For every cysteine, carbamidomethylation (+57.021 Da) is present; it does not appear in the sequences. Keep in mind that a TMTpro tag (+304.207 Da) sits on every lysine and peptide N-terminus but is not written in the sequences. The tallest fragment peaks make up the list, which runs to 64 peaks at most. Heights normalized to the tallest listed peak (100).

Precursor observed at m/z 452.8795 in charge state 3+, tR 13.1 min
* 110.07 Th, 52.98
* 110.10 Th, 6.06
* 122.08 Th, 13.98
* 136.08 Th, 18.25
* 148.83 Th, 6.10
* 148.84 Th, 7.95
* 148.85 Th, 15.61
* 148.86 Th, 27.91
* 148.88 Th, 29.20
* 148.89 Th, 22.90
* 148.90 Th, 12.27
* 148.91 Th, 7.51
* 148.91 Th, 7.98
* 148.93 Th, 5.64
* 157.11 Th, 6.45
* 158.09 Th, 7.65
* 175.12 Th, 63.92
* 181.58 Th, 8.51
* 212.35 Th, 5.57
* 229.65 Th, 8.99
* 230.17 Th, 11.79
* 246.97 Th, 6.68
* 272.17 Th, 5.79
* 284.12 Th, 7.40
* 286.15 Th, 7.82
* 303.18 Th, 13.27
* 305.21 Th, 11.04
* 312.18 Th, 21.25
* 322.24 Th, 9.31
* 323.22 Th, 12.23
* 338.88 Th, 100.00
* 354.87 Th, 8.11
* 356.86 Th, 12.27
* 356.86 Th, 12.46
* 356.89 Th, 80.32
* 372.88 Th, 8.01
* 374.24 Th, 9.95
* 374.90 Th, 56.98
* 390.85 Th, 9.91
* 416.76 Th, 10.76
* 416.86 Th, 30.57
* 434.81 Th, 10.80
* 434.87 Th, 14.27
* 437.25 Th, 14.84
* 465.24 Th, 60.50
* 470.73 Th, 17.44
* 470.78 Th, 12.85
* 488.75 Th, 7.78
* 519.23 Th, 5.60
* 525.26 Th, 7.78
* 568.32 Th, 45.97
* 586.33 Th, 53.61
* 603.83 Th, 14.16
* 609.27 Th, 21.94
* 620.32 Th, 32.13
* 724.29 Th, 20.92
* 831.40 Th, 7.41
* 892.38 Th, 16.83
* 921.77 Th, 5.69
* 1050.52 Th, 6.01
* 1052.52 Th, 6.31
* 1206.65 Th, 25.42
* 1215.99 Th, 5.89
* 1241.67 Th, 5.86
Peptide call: CPADCHHR
Estimated probability: 0.98
Mods: only the fixed ones
Molecular formula: C48[13C]7H86N18[15N]2O16S2
Share of listed intensity explained: 25%
Cleavages seen: 5 of 7
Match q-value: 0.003
Organism: Mus musculus
Peaks accounted for: imm. H at 110.07, y1-H2O at 157.11, y1-NH3 at 158.09, y1 at 175.12, int(PAD) at 284.12, tag ion at 305.21, y2 at 312.18, a1 at 437.25, b1 at 465.24, y4 at 609.27, y5 at 724.29, y7 at 892.38

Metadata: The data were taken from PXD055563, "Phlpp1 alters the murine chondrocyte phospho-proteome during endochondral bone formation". The material is from Mus musculus. Sample details: material: chondrocytes; extract: total protein (unenriched); fraction: 03. Enzymatic digestion was performed using trypsin. The peptides were measured on Orbitrap Fusion Lumos.